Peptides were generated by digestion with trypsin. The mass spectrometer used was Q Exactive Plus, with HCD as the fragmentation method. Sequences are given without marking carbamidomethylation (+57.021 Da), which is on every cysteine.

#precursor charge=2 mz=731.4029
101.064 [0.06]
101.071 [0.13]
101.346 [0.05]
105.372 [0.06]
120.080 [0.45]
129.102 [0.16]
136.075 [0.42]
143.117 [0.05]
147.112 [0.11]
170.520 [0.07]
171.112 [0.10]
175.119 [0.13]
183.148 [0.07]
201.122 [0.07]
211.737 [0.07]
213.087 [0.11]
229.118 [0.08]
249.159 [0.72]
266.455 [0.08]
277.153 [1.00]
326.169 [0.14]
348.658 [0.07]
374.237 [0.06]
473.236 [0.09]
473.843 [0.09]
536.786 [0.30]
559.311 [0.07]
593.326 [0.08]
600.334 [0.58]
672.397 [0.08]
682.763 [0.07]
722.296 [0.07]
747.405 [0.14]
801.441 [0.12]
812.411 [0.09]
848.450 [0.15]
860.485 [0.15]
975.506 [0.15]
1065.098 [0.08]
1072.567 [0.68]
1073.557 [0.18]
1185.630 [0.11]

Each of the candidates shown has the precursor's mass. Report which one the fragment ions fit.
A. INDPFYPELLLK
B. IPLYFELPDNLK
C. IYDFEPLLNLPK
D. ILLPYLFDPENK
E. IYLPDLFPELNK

E; IYLPDLFPELNK.

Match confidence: firm
Annotation:
- immonium F, 120.080
- y1-18, 129.102
- immonium Y, 136.075
- y1, 147.112
- DL-28 internal, 201.122
- PD internal, 213.087
- DL internal, 229.118
- a2, 249.159
- b2, 277.153
- LPD internal, 326.169
- y3, 374.237
- PDLF internal, 473.236
- y9^2, 536.786
- y10^2, 593.326
- y5, 600.334
- y6, 747.405
- y7, 860.485
- y8, 975.506
- y9, 1072.567
- y10, 1185.630